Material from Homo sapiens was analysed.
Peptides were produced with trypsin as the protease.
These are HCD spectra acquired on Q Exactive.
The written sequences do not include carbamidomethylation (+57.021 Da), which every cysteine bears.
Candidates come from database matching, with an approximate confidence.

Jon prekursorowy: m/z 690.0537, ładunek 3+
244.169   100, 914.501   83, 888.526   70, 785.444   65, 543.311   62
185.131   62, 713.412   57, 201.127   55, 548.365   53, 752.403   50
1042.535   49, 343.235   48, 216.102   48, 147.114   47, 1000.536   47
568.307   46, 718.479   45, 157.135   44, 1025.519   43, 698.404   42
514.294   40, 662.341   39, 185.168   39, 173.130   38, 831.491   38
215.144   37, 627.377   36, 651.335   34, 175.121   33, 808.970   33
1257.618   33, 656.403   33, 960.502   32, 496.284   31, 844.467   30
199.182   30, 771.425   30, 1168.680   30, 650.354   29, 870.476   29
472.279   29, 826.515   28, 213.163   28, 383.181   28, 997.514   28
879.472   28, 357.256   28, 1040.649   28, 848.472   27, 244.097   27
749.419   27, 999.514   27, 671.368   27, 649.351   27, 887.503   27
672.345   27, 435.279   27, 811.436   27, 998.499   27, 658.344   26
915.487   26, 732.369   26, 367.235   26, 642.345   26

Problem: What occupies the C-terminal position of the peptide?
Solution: Lysine, i.e. K.

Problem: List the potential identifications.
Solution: {"LAESLLALSQQEELADLPK": "99%"}

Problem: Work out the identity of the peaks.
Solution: 147.114 is y1+; 157.135 is a2+; 185.131 is b2+; 244.169 is y2+; 357.256 is y3+; 472.279 is y4+; 496.284 is b5-H2O+; 514.294 is b5+; 543.311 is y5+; 627.377 is b6+; 656.403 is y6+; 698.404 is b7+; 785.444 is y7+; 914.501 is y8+; 1025.519 is y9-NH3+; 1042.535 is y9+; 1257.618 is y11+

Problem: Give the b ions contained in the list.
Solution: b2, b5, b6 and b7.

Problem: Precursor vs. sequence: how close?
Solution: The error is +14.2 ppm relative to the theoretical m/z of 690.0439.

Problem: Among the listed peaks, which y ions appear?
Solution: y1, y2, y3, y4, y5, y6, y7, y8, y9 and y11.